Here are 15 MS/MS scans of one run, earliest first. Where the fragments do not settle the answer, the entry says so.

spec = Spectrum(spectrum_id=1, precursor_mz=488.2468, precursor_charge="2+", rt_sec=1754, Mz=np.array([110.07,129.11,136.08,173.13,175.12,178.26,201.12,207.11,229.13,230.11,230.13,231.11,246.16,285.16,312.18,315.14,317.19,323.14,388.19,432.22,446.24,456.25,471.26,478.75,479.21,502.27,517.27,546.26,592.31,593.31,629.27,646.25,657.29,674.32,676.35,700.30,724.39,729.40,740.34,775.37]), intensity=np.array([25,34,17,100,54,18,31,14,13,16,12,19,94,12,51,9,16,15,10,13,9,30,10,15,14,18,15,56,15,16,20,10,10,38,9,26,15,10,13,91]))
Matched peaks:
* 175.12 = y1
* 246.16 = y2
* 317.19 = y3
* 432.22 = y4
* 546.26 = y5
* 674.32 = y6
* 775.37 = y7
* 388.19 = y7(2+)
* 201.12 = b2
* 229.13 = y2-NH3
* 657.29 = y6-NH3
* 173.13 = a2
* 230.11 = internal TQ
Rank 1: SLTQNDAAR, probability 99%

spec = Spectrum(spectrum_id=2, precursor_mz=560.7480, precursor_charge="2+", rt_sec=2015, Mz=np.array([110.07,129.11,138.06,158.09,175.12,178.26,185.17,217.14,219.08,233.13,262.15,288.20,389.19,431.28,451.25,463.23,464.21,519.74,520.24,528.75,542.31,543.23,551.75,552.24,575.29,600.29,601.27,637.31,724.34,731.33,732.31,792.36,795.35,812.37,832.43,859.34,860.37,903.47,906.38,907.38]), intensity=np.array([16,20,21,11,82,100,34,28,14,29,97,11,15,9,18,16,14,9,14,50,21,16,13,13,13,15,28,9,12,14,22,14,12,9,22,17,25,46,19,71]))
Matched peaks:
* 175.12 = y1
* 262.15 = y2
* 464.21 = y4
* 601.27 = y5
* 732.31 = y6
* 860.37 = y7
* 389.19 = b3
* 859.34 = b7
* 158.09 = y1-NH3
* 795.35 = b7-CH4SO
* 233.13 = a2
* 528.75 = parent-CH4SO(2+)
* 551.75 = parent-H2O(2+)
* 552.24 = parent-NH3(2+)
* 110.07 = immonium H
Rank 1: M(+15.99)LQMHSN(+0.98)SR, probability 98%

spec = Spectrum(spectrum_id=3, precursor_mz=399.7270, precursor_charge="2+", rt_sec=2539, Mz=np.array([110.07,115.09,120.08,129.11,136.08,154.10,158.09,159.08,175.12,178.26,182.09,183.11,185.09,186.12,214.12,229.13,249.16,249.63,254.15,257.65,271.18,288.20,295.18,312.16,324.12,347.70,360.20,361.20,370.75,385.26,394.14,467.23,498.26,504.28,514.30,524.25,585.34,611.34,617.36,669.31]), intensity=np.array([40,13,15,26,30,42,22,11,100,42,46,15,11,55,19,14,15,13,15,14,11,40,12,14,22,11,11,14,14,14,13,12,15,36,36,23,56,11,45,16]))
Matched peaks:
* 175.12 = y1
* 514.30 = y4
* 257.65 = y4(2+)
* 585.34 = y5
* 214.12 = b2
* 158.09 = y1-NH3
* 186.12 = a2
Rank 1: NVAPLQ(+0.98)R, probability 85%

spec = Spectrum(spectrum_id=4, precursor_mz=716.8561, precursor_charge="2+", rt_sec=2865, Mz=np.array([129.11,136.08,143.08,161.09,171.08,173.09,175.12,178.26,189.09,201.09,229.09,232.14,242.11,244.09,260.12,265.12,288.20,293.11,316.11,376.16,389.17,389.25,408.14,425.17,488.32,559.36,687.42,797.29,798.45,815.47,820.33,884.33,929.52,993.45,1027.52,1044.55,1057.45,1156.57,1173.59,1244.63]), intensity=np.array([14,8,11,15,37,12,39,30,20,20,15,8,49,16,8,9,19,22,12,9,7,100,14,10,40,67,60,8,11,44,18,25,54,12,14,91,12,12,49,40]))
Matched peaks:
* 175.12 = y1
* 288.20 = y2
* 389.25 = y3
* 488.32 = y4
* 559.36 = y5
* 687.42 = y6
* 815.47 = y7
* 929.52 = y8
* 1044.55 = y9
* 1173.59 = y10
* 1244.63 = y11
* 189.09 = b2
* 260.12 = b3
* 389.17 = b4
* 798.45 = y7-NH3
* 1027.52 = y9-NH3
* 1156.57 = y10-NH3
* 171.08 = b2-H2O
* 242.11 = b3-H2O
* 161.09 = a2
* 173.09 = internal TA
* 201.09 = internal AE
* 316.11 = internal AED
Rank 1: STAEDNQQAVTIR, probability 99%

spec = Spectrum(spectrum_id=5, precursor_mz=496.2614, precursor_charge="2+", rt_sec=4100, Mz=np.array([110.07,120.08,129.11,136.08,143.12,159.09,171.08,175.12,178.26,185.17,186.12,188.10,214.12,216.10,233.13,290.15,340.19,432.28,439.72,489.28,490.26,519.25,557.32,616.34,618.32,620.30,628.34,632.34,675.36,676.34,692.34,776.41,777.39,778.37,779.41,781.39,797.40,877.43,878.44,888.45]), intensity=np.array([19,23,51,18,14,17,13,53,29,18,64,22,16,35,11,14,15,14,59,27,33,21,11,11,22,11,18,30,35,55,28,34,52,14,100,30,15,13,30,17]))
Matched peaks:
* 175.12 = y1
* 290.15 = y4(2+)
* 676.34 = y5
* 777.39 = y6
* 878.44 = y7
* 439.72 = y7(2+)
* 120.08 = immonium F
Rank 1: ITTPFQER, probability 40% or GAGIGEALM(+15.99)R selected as M+1, probability 25%
Another sequence also explains some of the peaks.

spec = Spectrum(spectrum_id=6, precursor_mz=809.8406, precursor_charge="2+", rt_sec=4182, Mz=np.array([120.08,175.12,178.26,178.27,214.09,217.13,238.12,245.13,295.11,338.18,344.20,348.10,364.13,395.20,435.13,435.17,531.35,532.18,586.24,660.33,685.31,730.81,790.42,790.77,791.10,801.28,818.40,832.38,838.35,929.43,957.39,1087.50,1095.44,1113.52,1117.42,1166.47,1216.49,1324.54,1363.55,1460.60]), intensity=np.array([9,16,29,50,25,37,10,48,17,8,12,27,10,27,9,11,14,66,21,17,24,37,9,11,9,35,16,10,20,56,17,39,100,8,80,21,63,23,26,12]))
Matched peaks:
* 175.12 = y1
* 338.18 = y2
* 395.20 = y3
* 838.35 = y7
* 1095.44 = y9
* 1166.47 = y10
* 1324.54 = y12
* 295.11 = b2
* 364.13 = b3-H2O
* 435.17 = b4-H2O
* 120.08 = immonium F
Rank 1: FM(+15.99)SAAPC(+57.02)PAC(+57.02)N(+0.98)GYR, probability 45%

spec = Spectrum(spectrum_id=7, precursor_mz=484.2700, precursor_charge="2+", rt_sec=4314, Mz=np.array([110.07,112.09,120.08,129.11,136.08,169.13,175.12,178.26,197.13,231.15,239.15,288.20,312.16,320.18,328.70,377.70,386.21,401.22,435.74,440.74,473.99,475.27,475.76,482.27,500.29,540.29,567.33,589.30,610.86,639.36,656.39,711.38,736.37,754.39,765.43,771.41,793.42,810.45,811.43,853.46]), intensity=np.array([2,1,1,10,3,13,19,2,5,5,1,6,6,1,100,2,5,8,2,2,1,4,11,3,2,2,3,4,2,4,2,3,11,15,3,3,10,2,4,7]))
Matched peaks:
* 175.12 = y1
* 401.22 = y3
* 656.39 = y5
* 328.70 = y5(2+)
* 771.41 = y6
* 386.21 = y6(2+)
* 435.74 = y7(2+)
* 197.13 = b2
* 312.16 = b3
* 567.33 = b5
* 793.42 = b7
* 540.29 = y4-NH3
* 639.36 = y5-NH3
* 320.18 = y5-NH3(2+)
* 754.39 = y6-NH3
* 377.70 = y6-NH3(2+)
* 853.46 = y7-NH3
* 169.13 = a2
* 765.43 = a7
* 475.27 = parent-H2O(2+)
* 475.76 = parent-NH3(2+)
* 482.27 = internal VRPE
* 112.09 = immonium R-NH3
Rank 1: PVDVRPER, probability 98%

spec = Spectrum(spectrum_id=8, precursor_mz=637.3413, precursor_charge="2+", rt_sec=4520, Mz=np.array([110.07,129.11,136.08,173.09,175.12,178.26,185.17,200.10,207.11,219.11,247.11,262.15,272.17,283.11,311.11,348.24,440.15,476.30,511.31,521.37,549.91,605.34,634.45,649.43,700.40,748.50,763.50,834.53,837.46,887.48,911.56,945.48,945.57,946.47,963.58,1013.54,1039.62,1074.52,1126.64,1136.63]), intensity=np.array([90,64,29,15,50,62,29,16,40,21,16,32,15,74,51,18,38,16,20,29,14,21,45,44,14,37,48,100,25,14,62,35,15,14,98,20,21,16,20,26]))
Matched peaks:
* 175.12 = y1
* 262.15 = y2
* 700.40 = y6
* 837.46 = y7
* 110.07 = immonium H
Rank 1: ADIHHLLPDSR, probability 35%

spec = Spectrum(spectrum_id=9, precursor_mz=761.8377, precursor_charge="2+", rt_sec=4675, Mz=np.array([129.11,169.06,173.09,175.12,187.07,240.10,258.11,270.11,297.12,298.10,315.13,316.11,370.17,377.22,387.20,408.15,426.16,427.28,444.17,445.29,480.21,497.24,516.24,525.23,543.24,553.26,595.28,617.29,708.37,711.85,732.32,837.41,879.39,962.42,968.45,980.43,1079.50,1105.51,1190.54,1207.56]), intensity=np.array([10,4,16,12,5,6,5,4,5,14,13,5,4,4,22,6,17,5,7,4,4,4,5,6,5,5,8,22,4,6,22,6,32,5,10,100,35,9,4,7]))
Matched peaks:
* 175.12 = y1
* 387.20 = y3
* 516.24 = y4
* 617.29 = y5
* 732.32 = y6
* 879.39 = y7
* 980.43 = y8
* 1079.50 = y9
* 1207.56 = y10
* 187.07 = b2
* 316.11 = b3
* 444.17 = b4
* 543.24 = b5
* 370.17 = y3-NH3
* 962.42 = y8-H2O
* 1190.54 = y10-NH3
* 595.28 = y10-H2O(2+)
* 169.06 = b2-H2O
* 298.10 = b3-H2O
* 426.16 = b4-H2O
* 525.23 = b5-H2O
* 258.11 = internal Q(+0.98)Q
* 315.13 = internal GQ(+0.98)Q
Rank 1: EGQ(+0.98)QVTFDTEPDR, probability 90% or EGQQ(+0.98)VTFDTEPDR, probability 5%
The fragments leave the site open.

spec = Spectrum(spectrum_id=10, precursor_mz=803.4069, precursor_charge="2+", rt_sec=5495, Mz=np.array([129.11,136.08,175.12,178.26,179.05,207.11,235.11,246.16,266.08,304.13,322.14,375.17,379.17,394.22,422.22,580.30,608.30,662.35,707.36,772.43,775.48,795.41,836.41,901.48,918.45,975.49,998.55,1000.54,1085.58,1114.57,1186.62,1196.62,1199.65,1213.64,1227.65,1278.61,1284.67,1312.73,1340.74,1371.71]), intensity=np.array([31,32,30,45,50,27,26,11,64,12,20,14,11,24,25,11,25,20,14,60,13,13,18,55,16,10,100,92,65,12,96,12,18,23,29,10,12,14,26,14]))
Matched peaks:
* 179.05 = y1
* 266.08 = y2
* 379.17 = y3
* 998.55 = y9
* 1085.58 = y10
* 1213.64 = y11
* 1284.67 = y12
* 1371.71 = y13
* 235.11 = b2
* 322.14 = b3
* 918.45 = b9
* 1114.57 = b11
* 1227.65 = b12
* 1340.74 = b13
* 1196.62 = y11-NH3
* 304.13 = b3-H2O
* 375.17 = b4-H2O
* 207.11 = a2
* 1199.65 = a12
* 1312.73 = a13
* 136.08 = immonium Y
Rank 1: YASAQSPGRPVILSC(+57.02), probability 99%

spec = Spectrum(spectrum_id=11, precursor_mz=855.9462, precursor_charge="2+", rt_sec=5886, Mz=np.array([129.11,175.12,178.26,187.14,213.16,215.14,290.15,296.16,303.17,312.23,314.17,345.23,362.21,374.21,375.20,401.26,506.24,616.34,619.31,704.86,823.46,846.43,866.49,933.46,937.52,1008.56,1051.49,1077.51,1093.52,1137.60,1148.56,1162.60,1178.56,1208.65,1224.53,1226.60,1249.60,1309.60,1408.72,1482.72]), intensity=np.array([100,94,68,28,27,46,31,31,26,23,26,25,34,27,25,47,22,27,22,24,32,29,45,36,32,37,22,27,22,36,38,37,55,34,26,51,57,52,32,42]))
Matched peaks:
* 175.12 = y1
* 846.43 = y8
* 933.46 = y9
* 1148.56 = y11
* 1249.60 = y12
* 215.14 = b2
* 362.21 = b3
* 187.14 = a2
Rank 1: TIFVTSQSGESAEVVR selected as M+1, probability 90%

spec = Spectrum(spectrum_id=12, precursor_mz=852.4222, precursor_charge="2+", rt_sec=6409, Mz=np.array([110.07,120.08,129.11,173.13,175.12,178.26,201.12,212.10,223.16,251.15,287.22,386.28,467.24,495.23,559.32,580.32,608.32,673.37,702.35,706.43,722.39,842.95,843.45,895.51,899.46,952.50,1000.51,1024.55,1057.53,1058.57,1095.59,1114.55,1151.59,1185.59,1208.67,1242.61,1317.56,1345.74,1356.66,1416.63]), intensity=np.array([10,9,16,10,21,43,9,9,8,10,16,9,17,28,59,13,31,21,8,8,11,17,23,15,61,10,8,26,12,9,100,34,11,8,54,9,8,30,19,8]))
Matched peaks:
* 175.12 = y1
* 559.32 = y5
* 673.37 = y6
* 899.46 = y8
* 1000.51 = y9
* 1057.53 = y10
* 1114.55 = y11
* 1185.59 = y12
* 1242.61 = y13
* 1356.66 = y15
* 201.12 = b2
* 1416.63 = b16
* 173.13 = a2
* 120.08 = immonium F
Rank 1: SLFGGGAGGTPQ(+0.98)NPSSLR, probability 80% or SLFGGGAGGTPQN(+0.98)PSSLR, probability 15%
The fragments leave the site open.

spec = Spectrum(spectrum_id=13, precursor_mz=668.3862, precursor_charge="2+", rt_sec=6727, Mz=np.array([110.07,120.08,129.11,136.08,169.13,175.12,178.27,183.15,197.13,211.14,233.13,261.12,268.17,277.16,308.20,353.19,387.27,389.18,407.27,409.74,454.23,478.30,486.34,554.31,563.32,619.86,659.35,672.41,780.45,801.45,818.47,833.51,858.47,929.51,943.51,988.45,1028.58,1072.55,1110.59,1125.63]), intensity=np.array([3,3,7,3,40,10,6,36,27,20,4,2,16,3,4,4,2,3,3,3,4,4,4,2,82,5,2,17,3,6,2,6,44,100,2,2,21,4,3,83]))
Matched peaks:
* 175.12 = y1
* 387.27 = y3
* 486.34 = y4
* 672.41 = y6
* 801.45 = y7
* 858.47 = y8
* 929.51 = y9
* 1028.58 = y10
* 1125.63 = y11
* 563.32 = y11(2+)
* 619.86 = y12(2+)
* 211.14 = b2
* 308.20 = b3
* 407.27 = b4
* 478.30 = b5
* 554.31 = y11-H2O(2+)
* 183.15 = a2
* 169.13 = internal PV-CO
* 197.13 = internal PV
* 268.17 = internal PVA
* 454.23 = internal PVAGE
Rank 1: PLPVAGEGEVLVR, probability 99%

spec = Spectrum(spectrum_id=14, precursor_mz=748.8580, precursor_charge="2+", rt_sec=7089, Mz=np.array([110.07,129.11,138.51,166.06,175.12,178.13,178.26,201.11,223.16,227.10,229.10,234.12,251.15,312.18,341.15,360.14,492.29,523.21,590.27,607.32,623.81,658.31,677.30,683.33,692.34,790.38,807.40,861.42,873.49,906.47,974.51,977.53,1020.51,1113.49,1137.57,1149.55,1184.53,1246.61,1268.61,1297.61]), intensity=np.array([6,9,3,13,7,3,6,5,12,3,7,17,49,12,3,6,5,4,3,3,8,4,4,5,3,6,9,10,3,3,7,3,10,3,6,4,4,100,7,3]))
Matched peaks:
* 175.12 = y1
* 312.18 = y2
* 590.27 = y4
* 677.30 = y5
* 790.38 = y6
* 861.42 = y7
* 974.51 = y8
* 1137.57 = y9
* 1268.61 = y10
* 229.10 = b2
* 360.14 = b3
* 523.21 = b4
* 201.11 = a2
* 110.07 = immonium H
Rank 1: PMMYLALSYDHR, probability 99%

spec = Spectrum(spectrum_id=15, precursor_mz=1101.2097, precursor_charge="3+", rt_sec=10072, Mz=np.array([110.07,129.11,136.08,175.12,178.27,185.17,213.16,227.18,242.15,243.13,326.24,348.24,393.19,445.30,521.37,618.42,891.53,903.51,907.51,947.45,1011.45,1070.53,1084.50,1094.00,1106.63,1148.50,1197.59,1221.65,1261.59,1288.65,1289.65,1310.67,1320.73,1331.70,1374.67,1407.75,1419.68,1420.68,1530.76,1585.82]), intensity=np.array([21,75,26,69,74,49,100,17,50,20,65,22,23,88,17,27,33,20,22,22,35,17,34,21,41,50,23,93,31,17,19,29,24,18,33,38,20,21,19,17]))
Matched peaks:
* 175.12 = y1
* 393.19 = y3
* 1011.45 = y9
* 1148.50 = y10
* 1261.59 = y11
* 1374.67 = y12
* 213.16 = b2
* 326.24 = b3
* 947.45 = y9-CH4SO
* 1084.50 = y10-CH4SO
* 1197.59 = y11-CH4SO
* 1310.67 = y12-CH4SO
* 1094.00 = y20-NH3(2+)
* 185.17 = a2
* 110.07 = immonium H
Rank 1: LVILEDTAEIQC(+57.02)AADNAVLLHTSDTVDM(+15.99)AR selected as M+1, probability 90%

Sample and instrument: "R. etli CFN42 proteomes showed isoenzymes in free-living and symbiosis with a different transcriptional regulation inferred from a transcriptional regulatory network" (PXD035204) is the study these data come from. Sample origin: Rhizobium etli CFN 42. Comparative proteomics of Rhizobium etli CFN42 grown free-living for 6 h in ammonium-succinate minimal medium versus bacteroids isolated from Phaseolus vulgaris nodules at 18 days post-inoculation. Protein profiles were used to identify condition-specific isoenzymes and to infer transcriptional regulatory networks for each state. Sample details: strain: CFN42; material: free-living cells; setting: free-living culture; time: 6 h growth; medium: minimal medium with ammonium chloride and succinate. Digestion of the proteins employed trypsin. For these measurements the instrument was LTQ and fragmentation was done by HCD.